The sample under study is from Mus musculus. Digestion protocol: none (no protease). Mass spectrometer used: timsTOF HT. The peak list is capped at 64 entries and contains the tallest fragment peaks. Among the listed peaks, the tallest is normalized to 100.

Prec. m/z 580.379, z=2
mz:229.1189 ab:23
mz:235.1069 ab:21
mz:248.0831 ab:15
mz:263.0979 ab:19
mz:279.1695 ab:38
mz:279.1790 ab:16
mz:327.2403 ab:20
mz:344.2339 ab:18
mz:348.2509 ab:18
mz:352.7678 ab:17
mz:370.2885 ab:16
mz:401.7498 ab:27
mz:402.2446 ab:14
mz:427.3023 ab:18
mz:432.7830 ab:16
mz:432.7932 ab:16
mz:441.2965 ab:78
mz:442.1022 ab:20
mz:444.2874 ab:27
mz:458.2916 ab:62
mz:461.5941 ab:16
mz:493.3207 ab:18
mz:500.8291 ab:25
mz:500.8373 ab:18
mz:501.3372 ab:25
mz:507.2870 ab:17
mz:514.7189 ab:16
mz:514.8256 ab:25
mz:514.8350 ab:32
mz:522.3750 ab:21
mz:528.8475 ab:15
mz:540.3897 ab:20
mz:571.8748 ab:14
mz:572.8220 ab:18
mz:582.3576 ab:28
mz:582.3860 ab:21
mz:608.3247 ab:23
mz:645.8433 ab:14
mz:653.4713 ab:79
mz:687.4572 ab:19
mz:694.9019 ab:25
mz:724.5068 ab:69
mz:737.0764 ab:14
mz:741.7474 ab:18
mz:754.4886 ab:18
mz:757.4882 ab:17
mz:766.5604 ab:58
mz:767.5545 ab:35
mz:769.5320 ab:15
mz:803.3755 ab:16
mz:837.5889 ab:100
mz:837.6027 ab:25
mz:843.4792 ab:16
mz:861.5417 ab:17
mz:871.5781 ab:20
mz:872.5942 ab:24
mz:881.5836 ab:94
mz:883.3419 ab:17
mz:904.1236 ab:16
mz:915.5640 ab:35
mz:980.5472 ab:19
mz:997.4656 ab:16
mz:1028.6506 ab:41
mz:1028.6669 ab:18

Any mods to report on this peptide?
No, none.

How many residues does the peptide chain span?
A total of 10 residues.

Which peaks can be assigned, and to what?
279.1695 y2, 327.2403 b6 2+, 427.3023 b4, 432.7830 b8-NH3 2+, 441.2965 b8 2+, 507.2870 y4, 514.8256 b9 2+, 522.3750 b5-H2O, 540.3897 b5, 653.4713 b6, 766.5604 b7, 861.5417 y7, 881.5836 b8, 1028.6506 b9

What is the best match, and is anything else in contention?
KGLKLIIDFI - 99%

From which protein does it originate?
Amino acid transporter heavy chain SLC3A1 (Slc3a1, Q91WV7), residues 202 to 211.

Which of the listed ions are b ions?
b4, b5, b6, b7, b8 and b9.